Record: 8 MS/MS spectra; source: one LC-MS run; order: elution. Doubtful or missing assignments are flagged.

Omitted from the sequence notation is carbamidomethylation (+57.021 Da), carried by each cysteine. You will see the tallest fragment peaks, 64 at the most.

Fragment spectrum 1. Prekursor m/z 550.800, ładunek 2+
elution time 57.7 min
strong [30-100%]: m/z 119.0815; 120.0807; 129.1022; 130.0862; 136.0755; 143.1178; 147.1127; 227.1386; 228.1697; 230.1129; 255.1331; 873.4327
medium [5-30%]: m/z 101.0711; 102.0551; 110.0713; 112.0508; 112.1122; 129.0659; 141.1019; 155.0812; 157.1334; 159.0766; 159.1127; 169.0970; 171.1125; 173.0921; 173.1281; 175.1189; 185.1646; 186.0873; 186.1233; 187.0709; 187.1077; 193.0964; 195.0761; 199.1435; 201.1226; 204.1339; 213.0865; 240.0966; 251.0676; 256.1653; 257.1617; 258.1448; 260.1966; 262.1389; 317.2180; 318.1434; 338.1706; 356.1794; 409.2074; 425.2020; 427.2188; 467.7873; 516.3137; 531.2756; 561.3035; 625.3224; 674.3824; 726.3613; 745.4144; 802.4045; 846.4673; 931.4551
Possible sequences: {"[+26.0157]-IDTALNTAQK": "strong"}
Assigned peaks: 101.07 [imm(Q)], 112.11 [a1+], 129.10 [y1-H2O+], 130.09 [y1-NH3+], 147.11 [y1+], 227.14 [a2+], 255.13 [b2+], 257.16 [y2-H2O+], 258.14 [y2-NH3+], 338.17 [b3-H2O+], 356.18 [b3+], 409.21 [b4-H2O+], 427.22 [b4+], 561.30 [y5+], 674.38 [y6+], 745.41 [y7+], 846.47 [y8+]

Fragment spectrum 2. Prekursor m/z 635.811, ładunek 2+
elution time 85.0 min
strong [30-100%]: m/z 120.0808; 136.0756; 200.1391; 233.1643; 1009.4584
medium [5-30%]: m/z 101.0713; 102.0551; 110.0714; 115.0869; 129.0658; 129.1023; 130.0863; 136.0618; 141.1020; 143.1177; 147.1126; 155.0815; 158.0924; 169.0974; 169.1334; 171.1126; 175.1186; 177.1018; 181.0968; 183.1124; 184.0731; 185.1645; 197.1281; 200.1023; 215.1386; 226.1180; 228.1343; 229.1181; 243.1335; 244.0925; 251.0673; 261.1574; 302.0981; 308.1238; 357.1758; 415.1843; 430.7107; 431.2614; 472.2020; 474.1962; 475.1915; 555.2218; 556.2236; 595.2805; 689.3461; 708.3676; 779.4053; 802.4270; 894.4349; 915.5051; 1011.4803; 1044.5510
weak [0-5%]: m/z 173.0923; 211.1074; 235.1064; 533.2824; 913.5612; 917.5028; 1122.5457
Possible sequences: {"FLDDAIYQER as its M+1 isotope": "very strong"}
Assigned peaks: 101.07 [imm(Q)], 102.06 [imm(E)], 120.08 [imm(F)], 136.08 [imm(Y)], 158.09 [y1-NH3+], 175.12 [y1+], 233.16 [a2+], 261.16 [b2+], 302.10 [internal DDA], 415.18 [internal LDDA], 595.28 [y4+], 708.37 [y5+], 779.41 [y6+], 894.43 [y7+], 1009.46 [y8+], 1122.55 [y9+]

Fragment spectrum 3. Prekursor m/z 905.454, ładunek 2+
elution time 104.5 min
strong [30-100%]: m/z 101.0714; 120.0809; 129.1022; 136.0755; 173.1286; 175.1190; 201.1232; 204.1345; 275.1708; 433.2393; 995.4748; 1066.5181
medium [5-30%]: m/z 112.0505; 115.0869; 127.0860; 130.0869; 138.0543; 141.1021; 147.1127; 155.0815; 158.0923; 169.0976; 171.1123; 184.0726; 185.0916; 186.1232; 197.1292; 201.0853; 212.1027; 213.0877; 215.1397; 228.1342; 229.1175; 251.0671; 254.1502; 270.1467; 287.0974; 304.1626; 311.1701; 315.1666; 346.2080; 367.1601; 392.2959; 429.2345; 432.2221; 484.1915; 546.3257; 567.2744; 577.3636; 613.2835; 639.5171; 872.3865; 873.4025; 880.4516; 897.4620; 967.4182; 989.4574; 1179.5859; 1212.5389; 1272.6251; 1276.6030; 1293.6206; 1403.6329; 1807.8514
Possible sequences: {"SLLDSNLADGNYISAAGK as its M+1 isotope": "very strong"}
Assigned peaks: 129.10 [y1-H2O+], 130.09 [y1-NH3+], 136.08 [imm(Y)], 147.11 [y1+], 173.13 [a2+], 186.12 [y2-H2O+], 201.12 [b2+], 204.13 [y2+], 228.13 [internal NL], 229.12 [internal LD], 275.17 [y3+], 287.10 [internal DGN], 315.17 [internal SNL], 346.21 [y4+], 429.23 [b4+], 432.22 [y9-NH3++], 433.24 [y5+], 546.33 [y6+], 613.28 [b6-NH3+], 880.45 [y9+], 995.47 [y10+], 1066.52 [y11+], 1179.59 [y12+], 1276.60 [y13-NH3+]

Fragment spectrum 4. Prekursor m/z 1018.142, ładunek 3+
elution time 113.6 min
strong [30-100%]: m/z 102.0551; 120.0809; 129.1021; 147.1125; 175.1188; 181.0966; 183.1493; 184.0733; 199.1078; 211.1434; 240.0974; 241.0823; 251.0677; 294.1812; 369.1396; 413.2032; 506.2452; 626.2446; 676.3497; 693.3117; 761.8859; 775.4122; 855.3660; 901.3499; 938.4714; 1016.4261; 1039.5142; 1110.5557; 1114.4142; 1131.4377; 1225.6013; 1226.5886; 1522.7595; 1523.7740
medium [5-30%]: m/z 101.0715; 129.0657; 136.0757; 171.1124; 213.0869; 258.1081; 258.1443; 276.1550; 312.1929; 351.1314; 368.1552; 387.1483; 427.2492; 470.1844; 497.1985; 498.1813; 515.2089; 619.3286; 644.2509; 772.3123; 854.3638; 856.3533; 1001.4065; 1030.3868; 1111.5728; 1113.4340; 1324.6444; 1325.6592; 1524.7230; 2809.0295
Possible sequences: {"EEEQQQEETPITSPTVDATYVGLTEEK as its M+1 isotope": "strong", "EEQEQQEETPITSPTVDATYVGLTEEK as its M+1 isotope": "very weak"}
The order of two neighbouring residues is in doubt.
Assigned peaks (best match): 101.07 [imm(Q)], 102.06 [a1+], 129.10 [y1-H2O+], 136.08 [imm(Y)], 147.11 [y1+], 171.11 [internal GL], 181.10 [internal TP-H2O], 183.15 [internal PI-CO], 199.11 [internal TP], 211.14 [internal PI], 240.10 [internal EQ-H2O], 241.08 [b2-H2O+], 258.11 [internal EQ], 258.14 [y2-H2O+], 276.16 [y2+], 294.18 [internal TPI-H2O], 312.19 [internal TPI], 369.14 [internal EEQ-H2O], 387.15 [internal EEQ], 413.20 [internal PTVD], 498.18 [b4-H2O+], 506.25 [y4+], 515.21 [internal EEQQ], 619.33 [y5+], 626.24 [b5-H2O+], 644.25 [b5+], 676.35 [y6+], 761.89 [y14++], 772.31 [b6+], 775.41 [y7+], 901.35 [b7+], 938.47 [y8+], 1030.39 [b8+], 1039.51 [y9+], 1110.56 [y10+], 1113.43 [b9-H2O+], 1114.41 [b9-NH3+], 1131.44 [b9+], 1225.60 [y11+], 1324.64 [y12+], 1325.66 [y12+ 13C], 1522.76 [y14+], 1523.77 [y14+ 13C]

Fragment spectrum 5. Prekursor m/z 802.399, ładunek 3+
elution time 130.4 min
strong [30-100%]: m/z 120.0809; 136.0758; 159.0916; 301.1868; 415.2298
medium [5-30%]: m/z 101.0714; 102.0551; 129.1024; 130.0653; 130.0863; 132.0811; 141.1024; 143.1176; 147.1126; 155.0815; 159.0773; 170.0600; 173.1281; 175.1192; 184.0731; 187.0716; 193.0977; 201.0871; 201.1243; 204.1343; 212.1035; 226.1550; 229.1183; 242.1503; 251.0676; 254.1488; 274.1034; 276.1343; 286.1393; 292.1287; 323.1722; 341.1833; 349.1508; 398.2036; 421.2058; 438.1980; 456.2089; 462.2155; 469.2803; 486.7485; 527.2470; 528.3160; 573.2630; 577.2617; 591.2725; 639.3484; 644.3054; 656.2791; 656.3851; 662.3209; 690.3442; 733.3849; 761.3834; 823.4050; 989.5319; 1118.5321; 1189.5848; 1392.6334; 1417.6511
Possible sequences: none found

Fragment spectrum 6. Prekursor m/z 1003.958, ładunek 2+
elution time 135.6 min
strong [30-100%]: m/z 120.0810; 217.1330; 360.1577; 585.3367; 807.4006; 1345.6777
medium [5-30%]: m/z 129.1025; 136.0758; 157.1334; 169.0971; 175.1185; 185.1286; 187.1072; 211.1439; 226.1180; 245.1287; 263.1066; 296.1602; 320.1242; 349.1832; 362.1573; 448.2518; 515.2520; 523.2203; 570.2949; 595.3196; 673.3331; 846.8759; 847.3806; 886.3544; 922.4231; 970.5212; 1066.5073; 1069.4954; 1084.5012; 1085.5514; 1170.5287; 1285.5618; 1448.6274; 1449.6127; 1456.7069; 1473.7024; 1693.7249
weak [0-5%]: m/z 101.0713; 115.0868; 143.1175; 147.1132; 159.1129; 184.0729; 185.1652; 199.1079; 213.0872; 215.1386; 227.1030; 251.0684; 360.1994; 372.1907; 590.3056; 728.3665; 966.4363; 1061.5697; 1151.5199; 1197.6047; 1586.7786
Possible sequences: {"ALEPFYDTFDPDFVSSR as its M+1 isotope": "strong"}
Assigned peaks: 120.08 [imm(F)], 136.08 [imm(Y)], 157.13 [a2+], 175.12 [y1+], 185.13 [b2+], 245.13 [y2-NH3+], 296.16 [b3-H2O+], 349.18 [y3+], 360.16 [internal FDP], 448.25 [y4+], 523.22 [internal PFYD], 595.32 [y5+], 807.40 [y7+], 846.88 [y14++], 847.38 [y14++ 13C], 922.42 [y8+], 1069.50 [y9+], 1084.50 [b9+], 1170.53 [y10+], 1285.56 [y11+], 1448.63 [y12+]

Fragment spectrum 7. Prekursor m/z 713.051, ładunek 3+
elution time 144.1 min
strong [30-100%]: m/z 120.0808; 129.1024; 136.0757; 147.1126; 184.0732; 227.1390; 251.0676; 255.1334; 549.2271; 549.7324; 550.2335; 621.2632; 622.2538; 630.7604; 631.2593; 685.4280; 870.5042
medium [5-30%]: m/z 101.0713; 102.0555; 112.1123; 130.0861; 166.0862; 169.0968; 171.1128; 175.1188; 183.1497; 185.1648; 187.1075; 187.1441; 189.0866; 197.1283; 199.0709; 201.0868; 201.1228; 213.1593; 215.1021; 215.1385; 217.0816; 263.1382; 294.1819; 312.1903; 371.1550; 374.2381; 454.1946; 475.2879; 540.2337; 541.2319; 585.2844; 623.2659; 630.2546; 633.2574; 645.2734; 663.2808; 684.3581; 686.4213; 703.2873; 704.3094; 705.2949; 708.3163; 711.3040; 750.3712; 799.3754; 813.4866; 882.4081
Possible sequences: {"[+26.0157]-DLPTGDTLVDTLGGAPLTVQK": "weak"}
Assigned peaks: 101.07 [imm(Q)], 129.10 [y1-H2O+], 130.09 [y1-NH3+], 147.11 [y1+], 227.14 [a2+], 255.13 [b2+], 294.18 [internal LPT-H2O], 312.19 [internal LPT], 371.16 [internal PTGD], 374.24 [y3+], 475.29 [y4+], 585.28 [internal PTGDTL], 685.43 [y6+], 708.32 [b7-H2O+], 813.49 [y8+], 870.50 [y9+]

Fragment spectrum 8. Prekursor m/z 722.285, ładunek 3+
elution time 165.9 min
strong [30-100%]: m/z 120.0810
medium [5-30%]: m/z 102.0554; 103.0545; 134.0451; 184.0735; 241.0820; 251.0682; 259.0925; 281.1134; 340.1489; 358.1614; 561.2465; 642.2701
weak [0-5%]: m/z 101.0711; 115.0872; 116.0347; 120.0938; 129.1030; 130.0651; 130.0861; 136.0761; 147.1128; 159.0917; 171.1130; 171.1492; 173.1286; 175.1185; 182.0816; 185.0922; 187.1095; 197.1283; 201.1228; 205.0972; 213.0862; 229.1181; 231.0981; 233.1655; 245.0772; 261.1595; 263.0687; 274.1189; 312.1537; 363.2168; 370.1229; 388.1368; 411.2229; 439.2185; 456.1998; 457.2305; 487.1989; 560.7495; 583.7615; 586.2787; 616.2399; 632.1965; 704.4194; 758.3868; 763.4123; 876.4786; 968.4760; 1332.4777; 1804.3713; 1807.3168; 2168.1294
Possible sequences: {"EEVVEEEEDEDM[+15.9949]GFSLFD as its M+1 isotope": "strong"}
Assigned peaks: 102.06 [a1+], 116.03 [y1-H2O+], 120.08 [imm(F)], 134.05 [y1+], 173.13 [internal SL-CO], 201.12 [internal SL], 205.10 [internal GF], 229.12 [internal EV], 231.10 [a2+], 233.17 [internal LF-CO], 241.08 [b2-H2O+], 245.08 [internal ED], 259.09 [b2+], 261.16 [internal LF], 263.07 [internal DM[+15.9949]], 281.11 [y2+], 340.15 [b3-H2O+], 358.16 [b3+], 370.12 [internal EEE-H2O], 388.14 [internal EEE], 439.22 [b4-H2O+], 457.23 [b4+], 586.28 [b5+]

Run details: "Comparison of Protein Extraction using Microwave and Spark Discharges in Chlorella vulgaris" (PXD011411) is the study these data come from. Material from Chlorella vulgaris was analysed. The study compares protein extraction from the green alga Chlorella vulgaris by classical microwave treatment and by a self-developed spark discharge (plasma), and looks at protein modifications to judge which method is gentler. Proteins were recovered from the supernatant and the pellet, processed either directly after treatment or after 2 h incubation on ice. The sample: material: whole cells; treatment: spark discharge; extract: pellet; time: directly processed. The proteins had been digested by trypsin. Recorded with HCD fragmentation (instrument: Q Exactive).